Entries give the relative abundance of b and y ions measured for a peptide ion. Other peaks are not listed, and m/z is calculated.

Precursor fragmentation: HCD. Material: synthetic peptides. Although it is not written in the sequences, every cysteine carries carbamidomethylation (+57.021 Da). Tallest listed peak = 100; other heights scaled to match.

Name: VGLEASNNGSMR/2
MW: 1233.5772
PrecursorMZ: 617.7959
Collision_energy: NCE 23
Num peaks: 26
157.097 6 b2
175.119 9 y1
270.181 29 b3
306.159 5 y2
383.169 1 y7^2
393.191 6 y3
399.224 44 b4
418.688 1 y8^2
450.213 17 y4
470.261 27 b5
483.209 15 y9^2
539.751 55 y10^2
557.293 5 b6
564.256 17 y5
568.262 25 y11^2
671.336 4 b7
678.299 30 y6
765.331 91 y7
785.379 4 b8
836.368 100 y8
842.400 1 b9
929.432 2 b10
965.411 57 y9
1060.473 2 b11
1078.495 4 y10
1135.516 11 y11

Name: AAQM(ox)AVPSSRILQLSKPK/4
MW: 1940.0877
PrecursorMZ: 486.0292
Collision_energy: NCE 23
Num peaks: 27
143.081 3 b2
147.113 1 y1
244.166 1 y2
271.140 2 b3
350.721 1 y6^2
372.261 1 y3
418.175 4 b4
451.945 42 y12^3
459.293 2 y4
484.968 3 y13^3
489.213 24 b5
508.647 1 y14^3
557.659 6 y15^3
564.795 1 b11^2
572.377 3 y5
585.372 1 y10^2
588.281 6 b6
600.345 7 y16^3
621.337 1 b12^2
624.024 1 y17^3
628.888 5 y11^2
677.414 100 y12^2
685.366 1 b13^2
700.435 1 y6
726.948 1 y13^2
762.467 1 y14^2
835.985 1 y15^2

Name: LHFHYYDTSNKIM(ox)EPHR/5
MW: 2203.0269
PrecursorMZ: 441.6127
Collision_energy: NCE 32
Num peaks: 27
137.082 18 y3^3
156.593 3 y2^2
175.119 61 y1
205.119 60 y3^2
251.150 47 b2
268.142 8 b4^2
312.178 42 y2
343.158 9 y5^2
349.674 5 b5^2
376.526 3 y9^3
398.219 25 b3
399.700 9 y6^2
409.231 100 y3
463.747 17 y7^2
488.719 21 b7^2
520.769 14 y8^2
535.278 28 b4
538.273 34 y4
557.259 6 y13^3
564.285 16 y9^2
614.809 17 y10^2
672.322 16 y11^2
685.309 30 y5
698.341 11 b5
798.393 13 y6
977.449 4 y15^2
1077.479 3 b8

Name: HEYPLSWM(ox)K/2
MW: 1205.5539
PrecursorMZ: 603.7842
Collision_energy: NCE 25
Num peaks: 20
147.113 10 y1
267.109 100 b2
294.148 17 y2
389.202 2 y6^2
430.172 41 b3
457.214 1 b7^2
470.733 1 y7^2
480.228 7 y3
527.225 1 b4
530.732 3 b8^2
535.255 1 y8^2
567.260 12 y4
640.309 10 b5
680.344 2 y5
727.341 9 b6
777.396 48 y6
913.420 11 b7
940.460 69 y7
1060.456 8 b8
1069.502 28 y8

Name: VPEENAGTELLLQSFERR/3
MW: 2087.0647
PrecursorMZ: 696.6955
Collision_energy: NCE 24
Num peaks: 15
175.119 3 y1
197.128 19 b2
326.171 9 b3
331.220 3 y2
455.214 9 b4
569.257 3 b5
581.341 3 y9^2
640.294 3 b6
645.862 3 y10^2
724.896 35 y12^2
760.415 28 y13^2
817.436 34 y14^2
881.958 52 y15^2
946.479 100 y16^2
995.005 51 y17^2

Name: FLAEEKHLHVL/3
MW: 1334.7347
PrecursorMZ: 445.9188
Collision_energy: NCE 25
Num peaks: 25
132.102 2 y1
231.170 5 y2
261.160 12 b2
309.690 2 y5^2
332.197 1 b3
359.692 1 b6^2
368.229 4 y3
373.737 1 y6^2
428.222 1 b7^2
438.259 5 y7^2
461.239 1 b4
481.313 2 y4
484.764 1 b8^2
502.780 5 y8^2
538.298 100 y9^2
553.293 3 b9^2
590.282 1 b5
594.840 30 y10^2
602.827 2 b10^2
618.372 3 y5
746.467 1 y6
875.510 1 y7
968.520 1 b8
1004.552 1 y8
1075.589 1 y9

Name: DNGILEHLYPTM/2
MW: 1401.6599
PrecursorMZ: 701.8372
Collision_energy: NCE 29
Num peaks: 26
150.058 11 y1
230.077 10 b2
251.106 13 y2
287.099 22 b3
348.159 100 y3
381.186 1 y6^2
390.188 1 b7^2
400.183 6 b4
446.730 1 b8^2
511.222 6 y4
513.267 1 b5
528.261 1 b9^2
576.788 2 b10^2
624.306 1 y5
627.312 1 b11^2
642.309 1 b6
761.365 2 y6
779.368 6 b7
890.408 2 y7
892.452 17 b8
1003.492 8 y8
1055.516 51 b9
1116.576 1 y9
1152.568 1 b10
1173.597 2 y10
1253.616 1 b11

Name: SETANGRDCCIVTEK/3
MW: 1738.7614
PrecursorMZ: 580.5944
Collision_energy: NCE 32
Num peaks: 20
147.113 21 y1
217.082 42 b2
276.155 11 y2
318.130 6 b3
375.197 1 y6^2
377.203 26 y3
389.167 1 b4
455.212 1 y7^2
476.271 11 y4
589.356 3 y5
590.776 1 y9^2
619.287 17 y10^2
676.308 36 y11^2
682.290 2 b12^2
711.827 38 y12^2
749.386 2 y6
762.351 100 y13^2
826.872 4 y14^2
909.417 6 y7
1024.444 2 y8

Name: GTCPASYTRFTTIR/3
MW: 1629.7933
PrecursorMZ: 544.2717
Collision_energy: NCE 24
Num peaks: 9
159.076 4 b2
175.119 1 y1
319.107 4 b3
447.761 1 y7^2
529.293 2 y8^2
572.809 4 y9^2
608.328 5 y10^2
656.854 100 y11^2
736.869 27 y12^2

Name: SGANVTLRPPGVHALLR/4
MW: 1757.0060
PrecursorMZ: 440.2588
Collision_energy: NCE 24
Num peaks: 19
145.061 52 b2
175.119 10 y1
216.098 13 b3
305.195 22 y5^2
400.225 5 b8^2
401.287 6 y3
410.259 9 y11^3
443.942 64 y12^3
472.324 16 y4
476.965 45 y13^3
480.293 18 y9^2
514.979 81 y14^3
538.658 73 y15^3
557.665 84 y16^3
558.343 34 y10^2
575.322 18 b12^2
614.885 27 y11^2
665.409 100 y12^2
714.944 24 y13^2

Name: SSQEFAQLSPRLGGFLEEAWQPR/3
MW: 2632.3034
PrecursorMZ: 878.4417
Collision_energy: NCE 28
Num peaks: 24
175.071 5 b2
175.119 5 y1
272.172 18 y2
303.130 12 b3
400.230 8 y3
432.173 41 b4
579.241 14 b5
586.310 10 y4
650.278 13 b6
657.347 10 y5
778.337 8 b7
779.910 4 y13^2
786.389 17 y6
803.405 5 b15^2
828.436 56 y14^2
871.952 100 y15^2
891.421 16 b8
915.432 15 y7
928.494 56 y16^2
978.453 6 b9
992.524 50 y17^2
1028.042 73 y18^2
1101.576 44 y19^2
1402.711 6 y12

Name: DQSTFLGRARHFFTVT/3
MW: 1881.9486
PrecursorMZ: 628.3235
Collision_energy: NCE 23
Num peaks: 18
120.066 40 y1
219.134 15 y2
244.093 41 b2
320.182 3 y3
331.125 6 b3
467.250 2 y4
566.797 1 b10^2
596.323 4 y10^2
614.318 2 y5
635.326 3 b11^2
652.865 5 y11^2
708.860 6 b12^2
726.399 12 y12^2
776.923 18 y13^2
782.394 19 b13^2
820.439 100 y14^2
832.918 69 b14^2
882.452 68 b15^2